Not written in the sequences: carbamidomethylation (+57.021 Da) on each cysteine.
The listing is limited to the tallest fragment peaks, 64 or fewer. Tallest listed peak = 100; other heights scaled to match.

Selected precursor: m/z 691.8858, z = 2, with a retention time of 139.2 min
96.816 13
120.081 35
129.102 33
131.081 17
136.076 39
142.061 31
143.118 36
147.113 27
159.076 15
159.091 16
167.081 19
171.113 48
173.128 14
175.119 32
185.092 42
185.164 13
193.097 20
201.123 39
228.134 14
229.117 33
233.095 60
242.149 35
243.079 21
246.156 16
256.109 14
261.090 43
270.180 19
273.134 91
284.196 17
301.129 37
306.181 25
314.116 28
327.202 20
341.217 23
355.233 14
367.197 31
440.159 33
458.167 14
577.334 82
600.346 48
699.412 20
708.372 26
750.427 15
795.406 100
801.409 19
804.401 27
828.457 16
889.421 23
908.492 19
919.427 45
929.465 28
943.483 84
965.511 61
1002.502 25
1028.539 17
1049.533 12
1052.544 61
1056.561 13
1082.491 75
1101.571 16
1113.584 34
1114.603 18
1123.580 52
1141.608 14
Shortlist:
  VAVGIN[+0.9840]EVPSGLAR (0.99)
Elemental formula: C60H103N17O20
Error: +0.4 ppm
Bonds covered: 9 of 13
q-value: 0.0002
Measured neutral mass: 1381.757 Da
Residues the ladder does not order: V1-A2, P9-L12
Matched peaks: a(2) = 143.118; b(2) = 171.113; y(1) = 175.119; y(2) = 246.156; b(3) = 270.180; b(4) = 327.202; y(6) = 600.346; y(7) = 699.412; y(8) = 828.457; y(9) = 943.483; y(10) = 1056.561; y(11) = 1113.584

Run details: Sample conditions: organism: Synechococcus; treatment: cyanophage infection. The enzyme used for digestion was trypsin. The spectra come from Q Exactive, and fragmentation was by HCD.